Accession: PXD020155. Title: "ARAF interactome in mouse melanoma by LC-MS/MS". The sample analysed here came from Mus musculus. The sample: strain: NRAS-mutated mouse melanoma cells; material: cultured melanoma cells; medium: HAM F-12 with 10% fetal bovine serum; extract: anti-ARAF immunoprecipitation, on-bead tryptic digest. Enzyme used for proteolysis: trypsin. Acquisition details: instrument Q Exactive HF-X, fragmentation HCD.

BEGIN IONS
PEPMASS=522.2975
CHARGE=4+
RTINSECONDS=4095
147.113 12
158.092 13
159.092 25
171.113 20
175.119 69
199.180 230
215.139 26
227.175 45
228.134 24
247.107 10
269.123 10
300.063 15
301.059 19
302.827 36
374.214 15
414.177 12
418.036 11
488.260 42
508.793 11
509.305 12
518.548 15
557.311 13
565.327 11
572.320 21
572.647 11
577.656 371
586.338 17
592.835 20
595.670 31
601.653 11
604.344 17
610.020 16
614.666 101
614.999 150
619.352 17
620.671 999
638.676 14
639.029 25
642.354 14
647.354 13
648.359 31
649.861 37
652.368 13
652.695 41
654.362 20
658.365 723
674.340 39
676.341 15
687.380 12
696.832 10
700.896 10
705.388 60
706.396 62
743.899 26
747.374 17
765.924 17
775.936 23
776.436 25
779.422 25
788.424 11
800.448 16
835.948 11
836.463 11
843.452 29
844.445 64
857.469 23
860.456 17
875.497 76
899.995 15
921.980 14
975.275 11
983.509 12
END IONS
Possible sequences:
* LLEYRLNALRGLWNAQR, probability 99%
Elemental formula: C94H152N30O24 | Theoretical neutral mass: 2085.1596 Da | Error: +0.6 ppm | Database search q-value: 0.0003 | Organism: Mus musculus | Precursor neutral mass: 2085.161 Da | Residues the ladder does not order: Y4-R5, A8-R10, G11-L12, A15-Q16
Annotated peaks:
y1-NH3 158.092
immonium W 159.092
internal-GL 171.113
y1 175.119
a2 199.180
b2 227.175
internal-LN 228.134
y3 374.214
y4 488.260
y14+++ 577.656
y10++ 592.835
y15+++ 620.671
y11++ 649.861
y16+++ 658.365
y5 674.340
y12++ 706.396
y13-NH3++ 775.936
y13-NH3++ isotope 776.436
y7 844.445
y14-NH3++ 857.469
y15-NH3++ 921.980
y8-NH3 983.509